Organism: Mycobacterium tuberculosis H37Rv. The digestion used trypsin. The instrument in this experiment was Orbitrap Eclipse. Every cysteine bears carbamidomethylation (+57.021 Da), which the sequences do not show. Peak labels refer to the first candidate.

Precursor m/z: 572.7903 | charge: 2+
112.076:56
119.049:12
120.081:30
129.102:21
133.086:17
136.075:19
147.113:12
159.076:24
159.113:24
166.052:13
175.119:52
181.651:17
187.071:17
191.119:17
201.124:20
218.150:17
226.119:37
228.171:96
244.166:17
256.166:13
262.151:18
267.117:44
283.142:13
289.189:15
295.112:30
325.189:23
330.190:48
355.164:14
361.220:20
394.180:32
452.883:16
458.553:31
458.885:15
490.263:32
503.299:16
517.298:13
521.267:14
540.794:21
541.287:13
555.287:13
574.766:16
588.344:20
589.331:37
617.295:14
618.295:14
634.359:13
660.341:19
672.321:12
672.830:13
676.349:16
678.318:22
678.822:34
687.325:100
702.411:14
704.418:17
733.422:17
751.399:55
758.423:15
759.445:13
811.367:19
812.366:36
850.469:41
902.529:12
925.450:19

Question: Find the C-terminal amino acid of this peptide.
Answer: Lysine, written K.

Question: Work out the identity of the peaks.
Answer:
y1: 147.113
y2: 218.150
y5: 517.298
y7: 751.399
y8: 850.469
b2: 295.112
b3: 394.180
y1-H2O: 129.102
y2-NH3: 201.124
y9-H2O^2: 490.263
a2: 267.117
precursor-CH4SO^2: 540.794
F immonium: 120.081
Y immonium: 136.075

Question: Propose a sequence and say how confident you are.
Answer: M(+15.99)FVYAAEVAK 0.99

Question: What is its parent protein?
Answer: Mycothione reductase (mtr, P9WHH3), residues 49 to 58.